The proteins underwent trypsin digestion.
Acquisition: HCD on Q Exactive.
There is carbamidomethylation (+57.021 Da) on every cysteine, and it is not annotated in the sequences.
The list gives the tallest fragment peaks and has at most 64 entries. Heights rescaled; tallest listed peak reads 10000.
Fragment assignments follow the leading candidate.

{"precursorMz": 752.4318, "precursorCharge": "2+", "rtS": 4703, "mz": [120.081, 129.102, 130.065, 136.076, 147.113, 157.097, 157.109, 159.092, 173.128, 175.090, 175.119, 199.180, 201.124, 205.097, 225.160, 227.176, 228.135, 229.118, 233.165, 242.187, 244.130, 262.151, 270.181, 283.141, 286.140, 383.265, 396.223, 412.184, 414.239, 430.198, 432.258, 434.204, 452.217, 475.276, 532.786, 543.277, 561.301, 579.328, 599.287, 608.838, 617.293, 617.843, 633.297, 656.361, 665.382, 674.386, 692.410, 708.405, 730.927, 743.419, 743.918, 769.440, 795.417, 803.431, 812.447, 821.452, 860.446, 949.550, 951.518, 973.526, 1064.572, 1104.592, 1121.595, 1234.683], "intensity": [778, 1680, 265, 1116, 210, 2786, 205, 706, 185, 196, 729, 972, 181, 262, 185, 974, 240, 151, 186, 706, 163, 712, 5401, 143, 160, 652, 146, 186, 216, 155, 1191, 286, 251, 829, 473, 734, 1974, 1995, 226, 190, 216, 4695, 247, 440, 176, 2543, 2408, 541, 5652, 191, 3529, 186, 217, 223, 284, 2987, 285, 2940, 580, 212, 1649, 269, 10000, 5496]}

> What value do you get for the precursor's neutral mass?
1502.849 Da, found by subtracting 1.00728 from the m/z and multiplying the difference by 2.

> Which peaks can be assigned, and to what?
- 120.081: Imm-F
- 129.102: a(1)
- 157.097: b(1)
- 157.109: y(1)-H2O
- 173.128: internal IS-CO
- 175.119: y(1)
- 199.180: internal II-CO
- 201.124: internal IS
- 205.097: internal FG
- 227.176: internal II
- 242.187: a(2)
- 244.130: internal DK
- 262.151: y(2)
- 270.181: b(2)
- 286.140: internal IGD
- 383.265: b(3)
- 432.258: y(4)
- 475.276: y(8)++
- 532.786: y(9)++
- 561.301: y(10)++
- 579.328: y(5)
- 608.838: y(11)-H2O++
- 617.843: y(11)++
- 674.386: y(12)++
- 692.410: y(6)
- 743.419: precursor-H2O++
- 743.918: precursor-NH3++
- 795.417: b(7)-NH3
- 812.447: b(7)
- 821.452: y(7)
- 949.550: y(8)
- 1064.572: y(9)
- 1121.595: y(10)
- 1234.683: y(11)

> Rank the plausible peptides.
(carb)-LIIGDKEIFGISR - 0.85; or something else - 0.15